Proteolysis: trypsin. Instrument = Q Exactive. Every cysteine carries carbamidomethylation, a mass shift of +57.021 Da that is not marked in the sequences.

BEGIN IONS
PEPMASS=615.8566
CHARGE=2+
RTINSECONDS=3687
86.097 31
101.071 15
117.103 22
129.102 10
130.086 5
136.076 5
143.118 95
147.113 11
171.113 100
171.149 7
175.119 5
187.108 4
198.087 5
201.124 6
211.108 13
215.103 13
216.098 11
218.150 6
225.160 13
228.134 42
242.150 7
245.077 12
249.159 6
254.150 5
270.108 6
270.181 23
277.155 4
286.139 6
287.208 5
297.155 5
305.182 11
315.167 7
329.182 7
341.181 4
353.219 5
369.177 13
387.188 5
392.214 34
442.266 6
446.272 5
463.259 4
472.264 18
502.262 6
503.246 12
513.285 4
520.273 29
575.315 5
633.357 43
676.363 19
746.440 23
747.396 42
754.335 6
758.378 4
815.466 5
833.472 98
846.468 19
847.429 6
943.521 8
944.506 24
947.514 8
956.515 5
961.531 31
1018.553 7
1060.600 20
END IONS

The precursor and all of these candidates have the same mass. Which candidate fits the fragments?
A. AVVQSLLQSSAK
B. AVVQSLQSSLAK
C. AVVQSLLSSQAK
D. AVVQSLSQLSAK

Best fit: A
Ion types: b and y; matched: 12 for A, 9 for B, 10 for C and 10 for D.

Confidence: 99%
Fragment ions:
imm(L/I)	86.097
imm(Q)	101.071
y1-H2O	129.102
y1-NH3	130.086
a2	143.118
y1	147.113
b2	171.113
int. QS-H2O	198.087
y2-NH3	201.124
int. QS	216.098
y2	218.150
int. VQ	228.134
int. LQ	242.150
b3	270.181
int. VQS-H2O	297.155
y3	305.182
int. VQS	315.167
int. QSL	329.182
y4	392.214
int. QSLL	442.266
y9-H2O^2+	472.264
y5-H2O	502.262
y5-NH3	503.246
y5	520.273
y6	633.357
y7	746.440
y8-H2O	815.466
y8	833.472
y9-H2O	943.521
y9-NH3	944.506
y9	961.531
y10	1060.600
Another precursor seems to contribute: VDATVATELASR, charge 2, m/z 616.83; its peaks: y1 175.119, b2 215.103, b3 286.139, b4 387.188, y4 446.272, y5 575.315, y6 676.363, y7 747.396, y8 846.468, y9 947.514, y10 1018.553